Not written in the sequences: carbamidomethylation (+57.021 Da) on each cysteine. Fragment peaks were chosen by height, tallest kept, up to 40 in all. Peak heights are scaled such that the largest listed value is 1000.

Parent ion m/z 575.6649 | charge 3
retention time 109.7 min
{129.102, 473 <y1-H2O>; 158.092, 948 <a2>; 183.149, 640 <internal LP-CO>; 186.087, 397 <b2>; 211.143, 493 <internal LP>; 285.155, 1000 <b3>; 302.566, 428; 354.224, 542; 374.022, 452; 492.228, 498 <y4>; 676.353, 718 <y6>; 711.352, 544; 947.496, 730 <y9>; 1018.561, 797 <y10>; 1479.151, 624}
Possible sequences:
1. NAVLPVIAASLLASEEK: 0.90
Formula: C77H133N19O25 | Calculated mass: 1723.9720 Da | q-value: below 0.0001 | Protein match: UDP-N-acetylglucosamine 1-carboxyvinyltransferase 1 (murAA, P70965) | Species: Bacillus subtilis | Neutral mass: 1723.973 Da | Order taken from the database: N1-A2, L4-I7, A9-L11, L12-A13, S14-K17

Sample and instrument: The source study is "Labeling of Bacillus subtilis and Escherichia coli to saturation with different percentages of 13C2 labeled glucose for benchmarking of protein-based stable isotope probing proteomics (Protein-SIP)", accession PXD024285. The study covers Escherichia coli and Bacillus subtilis subsp. subtilis 6051-HGW. Experimental condition: strain: ATCC 6051; material: cells; medium: Bacillus minimal medium with glucose; treatment: glucose-2-13C labeling; dose: 0% 13C2 glucose (natural abundance). Peptides were produced with trypsin as the protease. Fragmentation: HCD; instrument: Q Exactive Plus.